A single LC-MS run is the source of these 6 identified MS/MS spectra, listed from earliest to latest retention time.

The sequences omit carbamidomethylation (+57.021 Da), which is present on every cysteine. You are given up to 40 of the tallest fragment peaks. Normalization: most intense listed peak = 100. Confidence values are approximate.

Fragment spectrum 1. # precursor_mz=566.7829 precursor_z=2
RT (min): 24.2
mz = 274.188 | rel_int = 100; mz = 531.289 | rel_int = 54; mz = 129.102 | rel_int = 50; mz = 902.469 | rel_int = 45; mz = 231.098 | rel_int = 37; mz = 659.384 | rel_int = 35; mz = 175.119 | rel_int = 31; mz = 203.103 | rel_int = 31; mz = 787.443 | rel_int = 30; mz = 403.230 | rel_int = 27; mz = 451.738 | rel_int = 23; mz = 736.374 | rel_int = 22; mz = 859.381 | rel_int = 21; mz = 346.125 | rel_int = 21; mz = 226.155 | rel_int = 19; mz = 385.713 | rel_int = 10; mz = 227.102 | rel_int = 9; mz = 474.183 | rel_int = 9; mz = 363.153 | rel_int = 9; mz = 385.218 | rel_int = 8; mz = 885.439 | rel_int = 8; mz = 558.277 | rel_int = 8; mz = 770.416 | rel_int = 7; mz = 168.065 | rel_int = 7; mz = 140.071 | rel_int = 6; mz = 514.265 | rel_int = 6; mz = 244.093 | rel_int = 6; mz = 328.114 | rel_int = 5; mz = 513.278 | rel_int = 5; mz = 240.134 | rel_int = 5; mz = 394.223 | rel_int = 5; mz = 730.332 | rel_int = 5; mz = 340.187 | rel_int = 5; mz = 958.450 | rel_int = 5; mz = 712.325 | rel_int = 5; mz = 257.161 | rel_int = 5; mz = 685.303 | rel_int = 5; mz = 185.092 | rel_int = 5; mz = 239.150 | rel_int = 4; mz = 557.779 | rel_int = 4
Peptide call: TEDQKQEVR, probability 99%
Calculated monoisotopic mass: 1131.5520 Da
Cleavages seen: 7 of 8
Measured neutral mass: 1131.551 Da
Order not shown by the fragments: T1-E2
Fragment ions:
mz = 274.188 | rel_int = 100 | label = y2; mz = 531.289 | rel_int = 54 | label = y4; mz = 129.102 | rel_int = 50 | label = ?; mz = 902.469 | rel_int = 45 | label = y7; mz = 231.098 | rel_int = 37 | label = b2; mz = 659.384 | rel_int = 35 | label = y5; mz = 175.119 | rel_int = 31 | label = y1; mz = 203.103 | rel_int = 31 | label = a2; mz = 787.443 | rel_int = 30 | label = y6; mz = 403.230 | rel_int = 27 | label = y3; mz = 451.738 | rel_int = 23 | label = y7 2+; mz = 736.374 | rel_int = 22 | label = ?; mz = 859.381 | rel_int = 21 | label = b7; mz = 346.125 | rel_int = 21 | label = b3; mz = 226.155 | rel_int = 19 | label = ?; mz = 385.713 | rel_int = 10 | label = y6-NH3 2+; mz = 227.102 | rel_int = 9 | label = ?; mz = 474.183 | rel_int = 9 | label = b4; mz = 363.153 | rel_int = 9 | label = ?; mz = 385.218 | rel_int = 8 | label = y3-H2O; mz = 885.439 | rel_int = 8 | label = y7-NH3; mz = 558.277 | rel_int = 8 | label = ?; mz = 770.416 | rel_int = 7 | label = y6-NH3; mz = 168.065 | rel_int = 7 | label = ?; mz = 140.071 | rel_int = 6 | label = ?; mz = 514.265 | rel_int = 6 | label = y4-NH3; mz = 244.093 | rel_int = 6 | label = internal-DQ; mz = 328.114 | rel_int = 5 | label = b3-H2O; mz = 513.278 | rel_int = 5 | label = y4-H2O; mz = 240.134 | rel_int = 5 | label = ?; mz = 394.223 | rel_int = 5 | label = y6 2+; mz = 730.332 | rel_int = 5 | label = b6; mz = 340.187 | rel_int = 5 | label = ?; mz = 958.450 | rel_int = 5 | label = b8; mz = 712.325 | rel_int = 5 | label = b6-H2O; mz = 257.161 | rel_int = 5 | label = y2-NH3; mz = 685.303 | rel_int = 5 | label = ?; mz = 185.092 | rel_int = 5 | label = ?; mz = 239.150 | rel_int = 4 | label = ?; mz = 557.779 | rel_int = 4 | label = precursor-H2O 2+

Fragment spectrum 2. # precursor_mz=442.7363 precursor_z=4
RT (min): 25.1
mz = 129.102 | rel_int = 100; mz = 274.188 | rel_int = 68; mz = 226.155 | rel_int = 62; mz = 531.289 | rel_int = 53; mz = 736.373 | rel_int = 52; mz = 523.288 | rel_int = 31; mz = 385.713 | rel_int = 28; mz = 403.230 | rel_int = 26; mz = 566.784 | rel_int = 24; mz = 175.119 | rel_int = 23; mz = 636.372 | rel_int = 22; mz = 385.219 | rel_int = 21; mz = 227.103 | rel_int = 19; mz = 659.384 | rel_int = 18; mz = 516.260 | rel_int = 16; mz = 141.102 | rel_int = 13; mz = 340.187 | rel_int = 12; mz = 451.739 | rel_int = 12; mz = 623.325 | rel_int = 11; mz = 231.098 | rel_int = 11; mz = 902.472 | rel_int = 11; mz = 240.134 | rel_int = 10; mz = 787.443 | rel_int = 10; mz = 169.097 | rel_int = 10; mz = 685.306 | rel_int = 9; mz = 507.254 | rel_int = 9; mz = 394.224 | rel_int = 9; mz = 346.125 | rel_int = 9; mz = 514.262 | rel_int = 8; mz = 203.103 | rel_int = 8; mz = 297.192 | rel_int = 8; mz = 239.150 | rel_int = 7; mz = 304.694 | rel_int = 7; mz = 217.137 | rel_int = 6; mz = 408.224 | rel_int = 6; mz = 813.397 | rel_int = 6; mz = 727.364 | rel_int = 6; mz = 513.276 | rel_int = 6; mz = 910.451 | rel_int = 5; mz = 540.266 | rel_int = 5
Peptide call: APKPELTEDQKQEVR, probability 99%
Calculated monoisotopic mass: 1766.9163 Da
Cleavages seen: 12 of 14
Measured neutral mass: 1766.916 Da
Order not shown by the fragments: A1-P2, P4-E5
Fragment ions:
mz = 129.102 | rel_int = 100 | label = ?; mz = 274.188 | rel_int = 68 | label = y2; mz = 226.155 | rel_int = 62 | label = internal-PK; mz = 531.289 | rel_int = 53 | label = y4; mz = 736.373 | rel_int = 52 | label = y12 2+; mz = 523.288 | rel_int = 31 | label = b5; mz = 385.713 | rel_int = 28 | label = y6-NH3 2+; mz = 403.230 | rel_int = 26 | label = y3; mz = 566.784 | rel_int = 24 | label = y9 2+; mz = 175.119 | rel_int = 23 | label = y1; mz = 636.372 | rel_int = 22 | label = b6; mz = 385.219 | rel_int = 21 | label = y3-H2O; mz = 227.103 | rel_int = 19 | label = internal-PE; mz = 659.384 | rel_int = 18 | label = y5; mz = 516.260 | rel_int = 16 | label = y8 2+; mz = 141.102 | rel_int = 13 | label = a2; mz = 340.187 | rel_int = 12 | label = internal-PEL; mz = 451.739 | rel_int = 12 | label = y7 2+; mz = 623.325 | rel_int = 11 | label = y10 2+; mz = 231.098 | rel_int = 11 | label = internal-TE; mz = 902.472 | rel_int = 11 | label = y7; mz = 240.134 | rel_int = 10 | label = ?; mz = 787.443 | rel_int = 10 | label = y6; mz = 169.097 | rel_int = 10 | label = b2; mz = 685.306 | rel_int = 9 | label = internal-PELTED; mz = 507.254 | rel_int = 9 | label = y8-H2O 2+; mz = 394.224 | rel_int = 9 | label = y6 2+; mz = 346.125 | rel_int = 9 | label = internal-TED; mz = 514.262 | rel_int = 8 | label = y4-NH3; mz = 203.103 | rel_int = 8 | label = internal-TE-CO; mz = 297.192 | rel_int = 8 | label = b3; mz = 239.150 | rel_int = 7 | label = ?; mz = 304.694 | rel_int = 7 | label = ?; mz = 217.137 | rel_int = 6 | label = ?; mz = 408.224 | rel_int = 6 | label = ?; mz = 813.397 | rel_int = 6 | label = ?; mz = 727.364 | rel_int = 6 | label = y12-H2O 2+; mz = 513.276 | rel_int = 6 | label = y4-H2O; mz = 910.451 | rel_int = 5 | label = ?; mz = 540.266 | rel_int = 5 | label = ?

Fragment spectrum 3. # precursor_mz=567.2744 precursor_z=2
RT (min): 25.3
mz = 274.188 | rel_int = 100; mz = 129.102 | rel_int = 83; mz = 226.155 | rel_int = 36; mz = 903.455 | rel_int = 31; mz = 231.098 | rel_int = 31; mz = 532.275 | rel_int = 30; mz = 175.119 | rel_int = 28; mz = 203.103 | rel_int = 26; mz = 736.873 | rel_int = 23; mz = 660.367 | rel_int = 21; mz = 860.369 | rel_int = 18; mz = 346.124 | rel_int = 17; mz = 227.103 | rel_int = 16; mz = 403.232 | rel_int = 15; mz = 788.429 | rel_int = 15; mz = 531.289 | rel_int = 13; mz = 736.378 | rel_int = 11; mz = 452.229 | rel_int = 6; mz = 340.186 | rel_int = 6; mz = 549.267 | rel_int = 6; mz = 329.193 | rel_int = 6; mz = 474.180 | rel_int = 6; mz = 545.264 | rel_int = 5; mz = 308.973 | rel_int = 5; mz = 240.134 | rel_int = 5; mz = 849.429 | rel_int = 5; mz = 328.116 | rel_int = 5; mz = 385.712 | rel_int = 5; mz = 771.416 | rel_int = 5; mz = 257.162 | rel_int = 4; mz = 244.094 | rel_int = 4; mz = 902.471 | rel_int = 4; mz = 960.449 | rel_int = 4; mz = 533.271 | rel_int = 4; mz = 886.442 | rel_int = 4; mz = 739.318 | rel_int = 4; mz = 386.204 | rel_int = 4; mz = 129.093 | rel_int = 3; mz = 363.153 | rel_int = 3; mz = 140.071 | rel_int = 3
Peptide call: TEDQKQ(deam)EVR, probability 99%
Calculated monoisotopic mass: 1132.5360 Da
Cleavages seen: 7 of 8
Measured neutral mass: 1132.534 Da
Order not shown by the fragments: T1-E2
Fragment ions:
mz = 274.188 | rel_int = 100 | label = y2; mz = 129.102 | rel_int = 83 | label = ?; mz = 226.155 | rel_int = 36 | label = ?; mz = 903.455 | rel_int = 31 | label = y7; mz = 231.098 | rel_int = 31 | label = b2; mz = 532.275 | rel_int = 30 | label = y4; mz = 175.119 | rel_int = 28 | label = y1; mz = 203.103 | rel_int = 26 | label = a2; mz = 736.873 | rel_int = 23 | label = ?; mz = 660.367 | rel_int = 21 | label = y5; mz = 860.369 | rel_int = 18 | label = b7; mz = 346.124 | rel_int = 17 | label = b3; mz = 227.103 | rel_int = 16 | label = ?; mz = 403.232 | rel_int = 15 | label = y3; mz = 788.429 | rel_int = 15 | label = y6; mz = 531.289 | rel_int = 13 | label = ?; mz = 736.378 | rel_int = 11 | label = ?; mz = 452.229 | rel_int = 6 | label = y7 2+; mz = 340.186 | rel_int = 6 | label = ?; mz = 549.267 | rel_int = 6 | label = ?; mz = 329.193 | rel_int = 6 | label = ?; mz = 474.180 | rel_int = 6 | label = b4; mz = 545.264 | rel_int = 5 | label = ?; mz = 308.973 | rel_int = 5 | label = ?; mz = 240.134 | rel_int = 5 | label = ?; mz = 849.429 | rel_int = 5 | label = ?; mz = 328.116 | rel_int = 5 | label = b3-H2O; mz = 385.712 | rel_int = 5 | label = y6-H2O 2+; mz = 771.416 | rel_int = 5 | label = ?; mz = 257.162 | rel_int = 4 | label = y2-NH3; mz = 244.094 | rel_int = 4 | label = internal-DQ; mz = 902.471 | rel_int = 4 | label = ?; mz = 960.449 | rel_int = 4 | label = ?; mz = 533.271 | rel_int = 4 | label = ?; mz = 886.442 | rel_int = 4 | label = ?; mz = 739.318 | rel_int = 4 | label = ?; mz = 386.204 | rel_int = 4 | label = y3-NH3; mz = 129.093 | rel_int = 3 | label = ?; mz = 363.153 | rel_int = 3 | label = ?; mz = 140.071 | rel_int = 3 | label = ?

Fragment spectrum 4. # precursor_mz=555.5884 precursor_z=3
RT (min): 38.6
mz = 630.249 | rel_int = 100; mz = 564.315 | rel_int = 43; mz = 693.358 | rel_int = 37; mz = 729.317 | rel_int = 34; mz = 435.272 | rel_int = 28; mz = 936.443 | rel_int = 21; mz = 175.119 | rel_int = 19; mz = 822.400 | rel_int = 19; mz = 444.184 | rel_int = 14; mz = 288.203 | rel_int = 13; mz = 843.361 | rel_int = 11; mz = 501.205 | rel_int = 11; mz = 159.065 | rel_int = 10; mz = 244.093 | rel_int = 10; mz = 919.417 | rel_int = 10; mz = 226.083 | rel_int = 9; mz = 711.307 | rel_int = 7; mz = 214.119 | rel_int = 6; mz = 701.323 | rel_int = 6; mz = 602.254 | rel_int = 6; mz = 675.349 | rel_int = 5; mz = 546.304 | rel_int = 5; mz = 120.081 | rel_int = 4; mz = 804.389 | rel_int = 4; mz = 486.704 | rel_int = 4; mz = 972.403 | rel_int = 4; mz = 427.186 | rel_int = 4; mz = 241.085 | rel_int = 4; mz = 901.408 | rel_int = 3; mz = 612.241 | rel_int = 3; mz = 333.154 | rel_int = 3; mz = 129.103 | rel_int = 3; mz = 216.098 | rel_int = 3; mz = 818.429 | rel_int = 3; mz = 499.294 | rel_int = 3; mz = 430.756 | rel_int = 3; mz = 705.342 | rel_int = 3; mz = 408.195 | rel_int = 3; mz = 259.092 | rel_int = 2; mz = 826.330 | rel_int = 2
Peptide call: RDGDGEVNEEEFLR, probability 99%
Calculated monoisotopic mass: 1663.7438 Da
Cleavages seen: 10 of 13
Measured neutral mass: 1663.743 Da
Order not shown by the fragments: R1-D4
Fragment ions:
mz = 630.249 | rel_int = 100 | label = b6; mz = 564.315 | rel_int = 43 | label = y4; mz = 693.358 | rel_int = 37 | label = y5; mz = 729.317 | rel_int = 34 | label = b7; mz = 435.272 | rel_int = 28 | label = y3; mz = 936.443 | rel_int = 21 | label = y7; mz = 175.119 | rel_int = 19 | label = y1; mz = 822.400 | rel_int = 19 | label = y6; mz = 444.184 | rel_int = 14 | label = b4; mz = 288.203 | rel_int = 13 | label = y2; mz = 843.361 | rel_int = 11 | label = b8; mz = 501.205 | rel_int = 11 | label = b5; mz = 159.065 | rel_int = 10 | label = ?; mz = 244.093 | rel_int = 10 | label = internal-NE; mz = 919.417 | rel_int = 10 | label = y7-NH3; mz = 226.083 | rel_int = 9 | label = internal-NE-H2O; mz = 711.307 | rel_int = 7 | label = b7-H2O; mz = 214.119 | rel_int = 6 | label = internal-VN; mz = 701.323 | rel_int = 6 | label = a7; mz = 602.254 | rel_int = 6 | label = a6; mz = 675.349 | rel_int = 5 | label = y5-H2O; mz = 546.304 | rel_int = 5 | label = y4-H2O; mz = 120.081 | rel_int = 4 | label = imm(F); mz = 804.389 | rel_int = 4 | label = y6-H2O; mz = 486.704 | rel_int = 4 | label = b9 2+; mz = 972.403 | rel_int = 4 | label = b9; mz = 427.186 | rel_int = 4 | label = ?; mz = 241.085 | rel_int = 4 | label = internal-EE-H2O; mz = 901.408 | rel_int = 3 | label = ?; mz = 612.241 | rel_int = 3 | label = b6-H2O; mz = 333.154 | rel_int = 3 | label = ?; mz = 129.103 | rel_int = 3 | label = ?; mz = 216.098 | rel_int = 3 | label = internal-NE-CO; mz = 818.429 | rel_int = 3 | label = ?; mz = 499.294 | rel_int = 3 | label = ?; mz = 430.756 | rel_int = 3 | label = ?; mz = 705.342 | rel_int = 3 | label = ?; mz = 408.195 | rel_int = 3 | label = ?; mz = 259.092 | rel_int = 2 | label = internal-EE; mz = 826.330 | rel_int = 2 | label = b8-NH3

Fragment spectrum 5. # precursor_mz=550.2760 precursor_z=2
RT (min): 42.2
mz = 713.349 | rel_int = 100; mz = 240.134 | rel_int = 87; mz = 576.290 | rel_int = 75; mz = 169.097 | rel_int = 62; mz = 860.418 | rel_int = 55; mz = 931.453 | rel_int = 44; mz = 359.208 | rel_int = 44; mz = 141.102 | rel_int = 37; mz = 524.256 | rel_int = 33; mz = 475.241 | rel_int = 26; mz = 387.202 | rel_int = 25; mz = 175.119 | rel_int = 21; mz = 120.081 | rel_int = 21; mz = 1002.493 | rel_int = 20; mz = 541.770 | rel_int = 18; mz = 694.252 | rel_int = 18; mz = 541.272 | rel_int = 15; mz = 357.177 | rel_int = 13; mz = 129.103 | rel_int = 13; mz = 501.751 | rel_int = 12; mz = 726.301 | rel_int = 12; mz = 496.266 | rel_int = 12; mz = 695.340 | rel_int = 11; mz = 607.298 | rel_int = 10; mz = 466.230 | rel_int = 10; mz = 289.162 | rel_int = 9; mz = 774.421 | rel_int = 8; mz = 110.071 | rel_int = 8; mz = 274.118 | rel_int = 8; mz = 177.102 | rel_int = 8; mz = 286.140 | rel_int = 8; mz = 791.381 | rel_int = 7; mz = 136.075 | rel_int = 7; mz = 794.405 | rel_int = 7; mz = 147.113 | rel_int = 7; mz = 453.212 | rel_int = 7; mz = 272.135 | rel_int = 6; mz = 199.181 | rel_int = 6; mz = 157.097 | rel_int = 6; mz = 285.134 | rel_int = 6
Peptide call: PAAFHTWNR, probability 99%
Calculated monoisotopic mass: 1098.5359 Da
Cleavages seen: 8 of 8
Measured neutral mass: 1098.537 Da
Order not shown by the fragments: none
Fragment ions:
mz = 713.349 | rel_int = 100 | label = y5; mz = 240.134 | rel_int = 87 | label = b3; mz = 576.290 | rel_int = 75 | label = y4; mz = 169.097 | rel_int = 62 | label = b2; mz = 860.418 | rel_int = 55 | label = y6; mz = 931.453 | rel_int = 44 | label = y7; mz = 359.208 | rel_int = 44 | label = a4; mz = 141.102 | rel_int = 37 | label = a2; mz = 524.256 | rel_int = 33 | label = b5; mz = 475.241 | rel_int = 26 | label = y3; mz = 387.202 | rel_int = 25 | label = b4; mz = 175.119 | rel_int = 21 | label = y1; mz = 120.081 | rel_int = 21 | label = imm(F); mz = 1002.493 | rel_int = 20 | label = y8; mz = 541.770 | rel_int = 18 | label = precursor-H2O 2+ isotope; mz = 694.252 | rel_int = 18 | label = ?; mz = 541.272 | rel_int = 15 | label = precursor-H2O 2+; mz = 357.177 | rel_int = 13 | label = y5 2+; mz = 129.103 | rel_int = 13 | label = ?; mz = 501.751 | rel_int = 12 | label = y8 2+; mz = 726.301 | rel_int = 12 | label = ?; mz = 496.266 | rel_int = 12 | label = a5; mz = 695.340 | rel_int = 11 | label = y5-H2O; mz = 607.298 | rel_int = 10 | label = b6-H2O; mz = 466.230 | rel_int = 10 | label = y7 2+; mz = 289.162 | rel_int = 9 | label = y2; mz = 774.421 | rel_int = 8 | label = ?; mz = 110.071 | rel_int = 8 | label = imm(H); mz = 274.118 | rel_int = 8 | label = ?; mz = 177.102 | rel_int = 8 | label = ?; mz = 286.140 | rel_int = 8 | label = ?; mz = 791.381 | rel_int = 7 | label = ?; mz = 136.075 | rel_int = 7 | label = ?; mz = 794.405 | rel_int = 7 | label = ?; mz = 147.113 | rel_int = 7 | label = ?; mz = 453.212 | rel_int = 7 | label = ?; mz = 272.135 | rel_int = 6 | label = y2-NH3; mz = 199.181 | rel_int = 6 | label = ?; mz = 157.097 | rel_int = 6 | label = ?; mz = 285.134 | rel_int = 6 | label = internal-FH

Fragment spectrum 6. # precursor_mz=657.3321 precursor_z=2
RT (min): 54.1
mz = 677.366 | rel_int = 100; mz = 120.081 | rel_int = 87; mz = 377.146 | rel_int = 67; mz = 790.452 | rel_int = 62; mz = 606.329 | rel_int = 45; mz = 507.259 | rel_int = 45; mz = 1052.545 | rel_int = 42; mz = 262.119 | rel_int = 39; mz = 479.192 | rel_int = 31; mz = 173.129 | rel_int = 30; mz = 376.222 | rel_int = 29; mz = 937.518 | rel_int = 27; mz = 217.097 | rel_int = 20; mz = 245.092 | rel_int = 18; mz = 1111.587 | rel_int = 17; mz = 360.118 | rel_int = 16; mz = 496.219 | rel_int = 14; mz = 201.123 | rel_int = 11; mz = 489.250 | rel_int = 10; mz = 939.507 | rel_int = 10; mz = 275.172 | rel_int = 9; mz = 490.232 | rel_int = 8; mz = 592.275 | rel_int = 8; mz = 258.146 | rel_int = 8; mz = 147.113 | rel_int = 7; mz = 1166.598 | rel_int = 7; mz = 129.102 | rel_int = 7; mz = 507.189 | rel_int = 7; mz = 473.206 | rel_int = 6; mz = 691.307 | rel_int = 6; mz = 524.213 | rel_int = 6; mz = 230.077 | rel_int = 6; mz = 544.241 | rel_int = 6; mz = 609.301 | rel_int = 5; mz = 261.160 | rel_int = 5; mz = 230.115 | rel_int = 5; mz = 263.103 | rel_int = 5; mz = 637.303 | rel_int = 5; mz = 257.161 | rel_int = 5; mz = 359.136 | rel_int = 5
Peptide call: FNDFLAVMTQK, probability 99%
Calculated monoisotopic mass: 1312.6486 Da
Cleavages seen: 10 of 10
Measured neutral mass: 1312.650 Da
Order not shown by the fragments: none
Fragment ions:
mz = 677.366 | rel_int = 100 | label = y6; mz = 120.081 | rel_int = 87 | label = imm(F); mz = 377.146 | rel_int = 67 | label = b3; mz = 790.452 | rel_int = 62 | label = y7; mz = 606.329 | rel_int = 45 | label = y5; mz = 507.259 | rel_int = 45 | label = y4; mz = 1052.545 | rel_int = 42 | label = y9; mz = 262.119 | rel_int = 39 | label = b2; mz = 479.192 | rel_int = 31 | label = ?; mz = 173.129 | rel_int = 30 | label = ?; mz = 376.222 | rel_int = 29 | label = y3; mz = 937.518 | rel_int = 27 | label = y8; mz = 217.097 | rel_int = 20 | label = ?; mz = 245.092 | rel_int = 18 | label = b2-NH3; mz = 1111.587 | rel_int = 17 | label = ?; mz = 360.118 | rel_int = 16 | label = b3-NH3; mz = 496.219 | rel_int = 14 | label = a4; mz = 201.123 | rel_int = 11 | label = ?; mz = 489.250 | rel_int = 10 | label = y4-H2O; mz = 939.507 | rel_int = 10 | label = ?; mz = 275.172 | rel_int = 9 | label = y2; mz = 490.232 | rel_int = 8 | label = y4-NH3; mz = 592.275 | rel_int = 8 | label = ?; mz = 258.146 | rel_int = 8 | label = y2-NH3; mz = 147.113 | rel_int = 7 | label = y1; mz = 1166.598 | rel_int = 7 | label = y10; mz = 129.102 | rel_int = 7 | label = y1-H2O; mz = 507.189 | rel_int = 7 | label = b4-NH3; mz = 473.206 | rel_int = 6 | label = ?; mz = 691.307 | rel_int = 6 | label = b6-NH3; mz = 524.213 | rel_int = 6 | label = b4; mz = 230.077 | rel_int = 6 | label = internal-ND; mz = 544.241 | rel_int = 6 | label = ?; mz = 609.301 | rel_int = 5 | label = a5; mz = 261.160 | rel_int = 5 | label = internal-FL; mz = 230.115 | rel_int = 5 | label = internal-TQ; mz = 263.103 | rel_int = 5 | label = internal-DF; mz = 637.303 | rel_int = 5 | label = b5; mz = 257.161 | rel_int = 5 | label = y2-H2O; mz = 359.136 | rel_int = 5 | label = b3-H2O

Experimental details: Sample from Homo sapiens. Fragmented by HCD.